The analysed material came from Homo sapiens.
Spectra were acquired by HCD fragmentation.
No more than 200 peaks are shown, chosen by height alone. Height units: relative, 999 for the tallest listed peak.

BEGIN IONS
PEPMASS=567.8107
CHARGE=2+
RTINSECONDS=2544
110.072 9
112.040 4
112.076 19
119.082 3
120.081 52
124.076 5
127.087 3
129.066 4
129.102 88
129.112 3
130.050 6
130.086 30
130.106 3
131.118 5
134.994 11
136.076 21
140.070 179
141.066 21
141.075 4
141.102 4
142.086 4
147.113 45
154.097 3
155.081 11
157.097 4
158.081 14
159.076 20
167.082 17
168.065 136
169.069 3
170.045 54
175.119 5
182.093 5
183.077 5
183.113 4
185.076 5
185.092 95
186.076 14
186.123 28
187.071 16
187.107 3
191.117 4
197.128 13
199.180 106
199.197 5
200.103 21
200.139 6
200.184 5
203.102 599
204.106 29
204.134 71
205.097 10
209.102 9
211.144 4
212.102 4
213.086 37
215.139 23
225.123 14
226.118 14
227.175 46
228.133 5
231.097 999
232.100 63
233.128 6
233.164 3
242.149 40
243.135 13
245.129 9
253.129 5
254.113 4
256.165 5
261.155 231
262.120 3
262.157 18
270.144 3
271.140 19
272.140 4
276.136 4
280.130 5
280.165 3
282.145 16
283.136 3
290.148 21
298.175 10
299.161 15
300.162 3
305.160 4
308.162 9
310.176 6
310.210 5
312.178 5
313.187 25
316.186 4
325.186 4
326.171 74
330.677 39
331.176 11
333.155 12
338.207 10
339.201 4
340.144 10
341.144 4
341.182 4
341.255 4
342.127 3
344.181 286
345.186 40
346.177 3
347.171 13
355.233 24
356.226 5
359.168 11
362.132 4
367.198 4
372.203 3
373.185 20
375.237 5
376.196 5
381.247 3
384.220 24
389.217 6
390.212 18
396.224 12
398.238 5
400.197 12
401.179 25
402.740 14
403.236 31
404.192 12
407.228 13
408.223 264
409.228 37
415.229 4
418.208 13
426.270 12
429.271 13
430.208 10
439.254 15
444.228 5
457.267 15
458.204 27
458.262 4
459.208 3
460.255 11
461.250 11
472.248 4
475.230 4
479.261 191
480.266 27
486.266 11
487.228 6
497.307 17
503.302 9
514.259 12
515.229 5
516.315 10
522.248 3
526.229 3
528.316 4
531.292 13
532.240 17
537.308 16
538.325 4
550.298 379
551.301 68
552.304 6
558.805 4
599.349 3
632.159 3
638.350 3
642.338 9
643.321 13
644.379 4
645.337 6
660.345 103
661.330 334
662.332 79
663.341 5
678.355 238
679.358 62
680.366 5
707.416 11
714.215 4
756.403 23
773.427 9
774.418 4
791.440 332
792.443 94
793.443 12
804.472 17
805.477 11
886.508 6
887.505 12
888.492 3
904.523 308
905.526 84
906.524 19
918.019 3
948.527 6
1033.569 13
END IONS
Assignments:
ion	m/z
y1	147.113
y2	204.134
y3	261.155
y4	408.223
y5	479.261
y6	550.298
y7	678.355
y8	791.440
y8^2+	396.224
y9	904.523
y10	1033.569
b2	231.097
b3	344.181
b4	457.267
y1-H2O	129.102
y1-NH3	130.086
y2-H2O	186.123
y2-NH3	187.107
y4-H2O	390.212
y7-NH3	661.330
y8-NH3	774.418
y9-NH3	887.505
b2-H2O	213.086
b3-H2O	326.171
b4-H2O	439.254
b6-H2O	638.350
a2	203.102
a3	316.186
a4	429.271
prec-H2O^2+	558.805
int(LL-CO)	199.180
int(QA)	200.103
int(FG)	205.097
int(EL-CO)	215.139
int(EL-H2O)	225.123
int(LL)	227.175
int(LQ)	242.149
int(EL)	243.135
int(FGG)	262.120
int(QAA)	271.140
int(AFG)	276.136
int(AAF)	290.148
int(LQA)	313.187
int(AFGG)	333.155
int(AAFG)	347.171
int(LLQ)	355.233
int(LQAA)	384.220
int(QAAF)	418.208
int(LLQA)	426.270
imm. F	120.081
a2 isotope	204.106
b2 isotope	232.100
y3 isotope	262.157
b3 isotope	345.186
y4 isotope	409.228
y5 isotope	480.266
y6 isotope	551.301
y6 2nd isotope	552.304
y7-NH3 isotope	662.332
y7-NH3 2nd isotope	663.341
y7 isotope	679.358
y7 2nd isotope	680.366
y8 isotope	792.443
y8 2nd isotope	793.443
y9 isotope	905.526
y9 2nd isotope	906.524
Suggested sequence: TELLQAAFGGK (0.99)
Theoretical neutral mass: 1133.6081 Da | Mass error: -1.1 ppm | Share of listed intensity explained: 78% | Bond coverage: 10 of 10 | Observed mass: 1133.607 Da | Residues the ladder does not order: none